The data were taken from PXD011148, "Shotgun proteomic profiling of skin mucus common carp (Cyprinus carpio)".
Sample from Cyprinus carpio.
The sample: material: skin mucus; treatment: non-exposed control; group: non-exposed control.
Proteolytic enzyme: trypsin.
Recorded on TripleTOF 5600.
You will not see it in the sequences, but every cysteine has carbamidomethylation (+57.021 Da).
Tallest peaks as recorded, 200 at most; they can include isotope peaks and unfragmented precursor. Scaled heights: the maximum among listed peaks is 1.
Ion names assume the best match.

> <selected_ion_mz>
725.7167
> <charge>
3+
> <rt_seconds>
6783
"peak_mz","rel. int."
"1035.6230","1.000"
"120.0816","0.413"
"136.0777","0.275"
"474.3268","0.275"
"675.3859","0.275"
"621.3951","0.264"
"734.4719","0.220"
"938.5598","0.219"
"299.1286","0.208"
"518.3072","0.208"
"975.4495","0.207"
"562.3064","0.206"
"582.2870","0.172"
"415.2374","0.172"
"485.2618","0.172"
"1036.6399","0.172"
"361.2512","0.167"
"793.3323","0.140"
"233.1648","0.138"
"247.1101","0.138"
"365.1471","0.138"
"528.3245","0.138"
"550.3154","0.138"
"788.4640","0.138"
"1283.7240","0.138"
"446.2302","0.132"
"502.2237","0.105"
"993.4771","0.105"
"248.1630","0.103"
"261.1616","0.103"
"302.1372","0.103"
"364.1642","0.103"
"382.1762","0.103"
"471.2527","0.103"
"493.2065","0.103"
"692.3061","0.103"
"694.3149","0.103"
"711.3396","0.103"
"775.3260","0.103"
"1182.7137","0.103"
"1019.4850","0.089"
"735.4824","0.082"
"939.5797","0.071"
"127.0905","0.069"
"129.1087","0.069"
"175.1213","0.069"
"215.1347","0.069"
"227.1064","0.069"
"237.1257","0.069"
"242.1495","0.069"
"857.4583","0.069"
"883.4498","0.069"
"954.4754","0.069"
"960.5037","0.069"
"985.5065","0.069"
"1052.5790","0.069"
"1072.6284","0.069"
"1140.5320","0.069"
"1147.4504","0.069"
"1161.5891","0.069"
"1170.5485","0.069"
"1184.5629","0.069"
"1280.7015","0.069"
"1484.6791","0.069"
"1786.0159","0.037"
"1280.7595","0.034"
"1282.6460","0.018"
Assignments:
248.16	y2 +TK
361.25	y3 +L
474.33	y4 +L
621.40	y5 +F
734.47	y6 +L
938.56	y8 +GF
1035.62	y9 +P
518.31	y9++
1182.71	y10 +F
1283.72	y11 +T
793.33	b7
1140.53	b10 +VTF
247.11	b2-H2O
775.33	b7-H2O
975.45	b9-H2O
237.13	a2
675.39	internal-PGFLFL
120.08	imm F
136.08	imm Y
Peptide matches:
#1 YTEPNSTVTFPGFLFLLTK | 99%
PTMs: none | Chemical formula: C105H155N21O29 | Bond coverage: 10 of 18 | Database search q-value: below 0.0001 | Neutral mass: 2174.128 Da